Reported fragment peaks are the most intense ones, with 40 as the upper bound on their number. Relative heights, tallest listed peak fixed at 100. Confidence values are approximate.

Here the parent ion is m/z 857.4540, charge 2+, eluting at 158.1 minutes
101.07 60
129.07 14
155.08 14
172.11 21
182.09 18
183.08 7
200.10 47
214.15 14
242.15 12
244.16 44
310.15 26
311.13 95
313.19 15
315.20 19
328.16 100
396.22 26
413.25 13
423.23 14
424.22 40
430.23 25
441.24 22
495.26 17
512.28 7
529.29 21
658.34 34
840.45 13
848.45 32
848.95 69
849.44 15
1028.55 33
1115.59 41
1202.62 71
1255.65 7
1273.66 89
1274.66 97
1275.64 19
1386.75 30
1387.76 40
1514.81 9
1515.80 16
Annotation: 244.16 y2 +PK, 315.20 y3 +A, 529.29 y5 +VD, 658.34 y6 +E, 1028.55 y10, 1115.59 y11 +S, 1202.62 y12 +S, 1273.66 y13 +A, 1386.75 y14 +I, 1514.81 y15 +Q, 200.10 b2 +QA, 328.16 b3 +Q, 441.24 b4 +I, 512.28 b5 +A, 840.45 y8-H2O, 1255.65 y13-H2O, 182.09 b2-H2O, 183.08 b2-NH3, 310.15 b3-H2O, 311.13 b3-NH3, 423.23 b4-H2O, 424.22 b4-NH3, 495.26 b5-NH3, 101.07 a1, 172.11 a2, 413.25 a4, 848.45 p-H2O 2+, 214.15 internal QI-CO, 242.15 internal QI, 313.19 internal AQI, 1274.66 y13 isotope, 1387.76 y14 isotope
Sequences that fit: {"QAQIASSGLTVEVDAPK": "99%"}
Chemical formula: C73H124N20O27; Precursor mass error: -0.6 ppm; Bonds covered: 10 of 16; From protein: Keratin, type I cytoskeletal 18 (KRT18, P05783); Protein's organism: Homo sapiens; Residues whose order the peaks leave open: Q1-A2, G8-V11, V13-D14, P16-K17

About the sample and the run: The sample analysed here came from Homo sapiens. Experimental condition: fraction: 02. Fragmentation was done with HCD.